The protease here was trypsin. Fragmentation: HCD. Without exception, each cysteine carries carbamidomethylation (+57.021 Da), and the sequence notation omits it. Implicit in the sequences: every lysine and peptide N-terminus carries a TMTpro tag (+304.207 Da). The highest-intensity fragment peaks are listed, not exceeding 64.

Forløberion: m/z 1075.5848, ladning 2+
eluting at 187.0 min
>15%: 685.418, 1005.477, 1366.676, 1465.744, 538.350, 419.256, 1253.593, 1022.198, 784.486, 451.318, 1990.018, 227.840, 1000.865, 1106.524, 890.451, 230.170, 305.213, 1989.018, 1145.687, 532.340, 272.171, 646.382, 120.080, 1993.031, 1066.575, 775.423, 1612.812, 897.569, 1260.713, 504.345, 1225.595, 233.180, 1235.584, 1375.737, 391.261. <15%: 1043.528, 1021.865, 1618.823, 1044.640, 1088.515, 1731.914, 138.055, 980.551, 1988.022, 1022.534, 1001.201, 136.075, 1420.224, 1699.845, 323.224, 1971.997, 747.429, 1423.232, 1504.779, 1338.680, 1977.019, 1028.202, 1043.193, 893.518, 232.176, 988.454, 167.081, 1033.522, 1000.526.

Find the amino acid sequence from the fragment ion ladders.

Precursor m/z 1075.5848 at 2+ works out to 2149.155 Da neutral mass.

The y-ion series, read from the C-terminus, with a start of 19.018 (water plus a proton):
y1 451.318: +432.300 = K(+304.21)
y2 538.350: +87.032 = S
y3 685.418: +147.068 = F
y4 784.486: +99.068 = V
y5 897.569: +113.083 = L/I
y6 1044.640: +147.071 = F
y7 1145.687: +101.047 = T
y8 1260.713: +115.026 = D
y9 1375.737: +115.024 = D
y10 1504.779: +129.042 = E
y11 1618.823: +114.044 = N
y12 1731.914: +113.091 = L/I
From the last y ion to the intact peptide (MH+): 418.25 = N with the terminal +304.21

The b ladder begins at 1.007 (a proton) and is read from the N-terminus:
b1 419.256: +418.249 = N with the terminal +304.21
b2 532.340: +113.084 = L/I
b3 646.382: +114.042 = N
b4 775.423: +129.041 = E
b5 890.451: +115.028 = D
b6 1005.477: +115.026 = D
b7 1106.524: +101.047 = T
b8 1253.593: +147.069 = F
b9 1366.676: +113.083 = L/I
b10 1465.744: +99.068 = V
b11 1612.812: +147.068 = F
b12 1699.845: +87.033 = S
The last b ion falls 432.31 short of MH+ minus water, which corresponds to K(+304.21)

NLNEDDTFLVFSK, calculated mass 2149.155 Da, is the peptide that was matched. The ladders do not distinguish L from I.

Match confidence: 99%
Peak identities:
m/z 120.080: imm. F
m/z 305.213: whole tag
m/z 391.261: a1
m/z 419.256: b1
m/z 451.318: y1
m/z 504.345: a2
m/z 532.340: b2
m/z 538.350: y2
m/z 646.382: b3
m/z 685.418: y3
m/z 747.429: a4
m/z 775.423: b4
m/z 784.486: y4
m/z 890.451: b5
m/z 897.569: y5
m/z 988.454: b6-NH3
m/z 1005.477: b6
m/z 1044.640: y6
m/z 1066.575: p-H2O++
m/z 1088.515: b7-H2O
m/z 1106.524: b7
m/z 1145.687: y7
m/z 1225.595: a8
m/z 1235.584: b8-H2O
m/z 1253.593: b8
m/z 1260.713: y8
m/z 1338.680: a9
m/z 1366.676: b9
m/z 1375.737: y9
m/z 1465.744: b10
m/z 1504.779: y10
m/z 1612.812: b11
m/z 1618.823: y11
m/z 1699.845: b12
m/z 1731.914: y12